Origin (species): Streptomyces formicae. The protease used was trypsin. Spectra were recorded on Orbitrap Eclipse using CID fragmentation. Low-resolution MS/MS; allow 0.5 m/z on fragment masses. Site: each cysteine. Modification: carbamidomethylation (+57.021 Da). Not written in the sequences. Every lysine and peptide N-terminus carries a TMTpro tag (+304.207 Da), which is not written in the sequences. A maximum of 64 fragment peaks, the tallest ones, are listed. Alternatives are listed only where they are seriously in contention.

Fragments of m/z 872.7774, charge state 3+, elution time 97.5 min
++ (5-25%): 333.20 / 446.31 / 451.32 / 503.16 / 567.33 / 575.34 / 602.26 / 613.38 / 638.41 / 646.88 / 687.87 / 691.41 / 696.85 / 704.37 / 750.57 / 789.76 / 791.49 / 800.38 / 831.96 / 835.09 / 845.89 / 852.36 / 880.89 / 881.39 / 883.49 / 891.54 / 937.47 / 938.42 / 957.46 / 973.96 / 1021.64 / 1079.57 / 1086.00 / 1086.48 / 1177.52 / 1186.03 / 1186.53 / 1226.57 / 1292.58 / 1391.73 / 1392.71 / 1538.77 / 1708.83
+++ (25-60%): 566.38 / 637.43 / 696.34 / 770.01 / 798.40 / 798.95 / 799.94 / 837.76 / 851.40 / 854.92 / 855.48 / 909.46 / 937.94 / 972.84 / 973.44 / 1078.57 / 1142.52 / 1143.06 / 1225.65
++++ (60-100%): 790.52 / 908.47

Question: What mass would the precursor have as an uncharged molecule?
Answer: By the relation M = (m/z − 1.00728) × 3, M is 2615.310 Da.

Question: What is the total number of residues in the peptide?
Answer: It contains 22 residues.

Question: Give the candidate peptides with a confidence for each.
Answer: GTDLVTGNDDVFGLGFEELSAR 99%

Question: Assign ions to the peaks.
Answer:
y3 333.20
y4 446.31
y5 575.34
y11++ 613.38
b10++ 646.88
b4 691.41
b11++ 696.34
y6 704.37
b12++ 770.01
b5 790.52
b5 13C 791.49
b13++ 798.40
y15++ 835.09
y7 851.40
y7 13C 852.36
b14++ 854.92
b15++ 883.49
b6 891.54
y8 908.47
y8 13C 909.46
b16++ 957.46
y9 or b17++ 1021.64
y10 1078.57
y10 13C 1079.57
b18++ 1086.00
b19++ 1143.06
b20++ 1186.53
y11 1225.65
y11 13C 1226.57
b10 1292.58
b11 1391.73
b11 13C 1392.71
b12 1538.77
b14 or y16-NH3 1708.83

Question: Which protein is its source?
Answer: Putative esterase (KY5_7982, A0A291QMC3), residues 304 to 325.

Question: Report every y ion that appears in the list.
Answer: y3, y4, y5, y6, y7, y8, y10, y11 and y15.

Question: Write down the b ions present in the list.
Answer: b4, b5, b6, b10, b11, b12, b13, b14, b15, b16, b18, b19 and b20.

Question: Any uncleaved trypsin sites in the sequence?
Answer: Missed cleavages: none.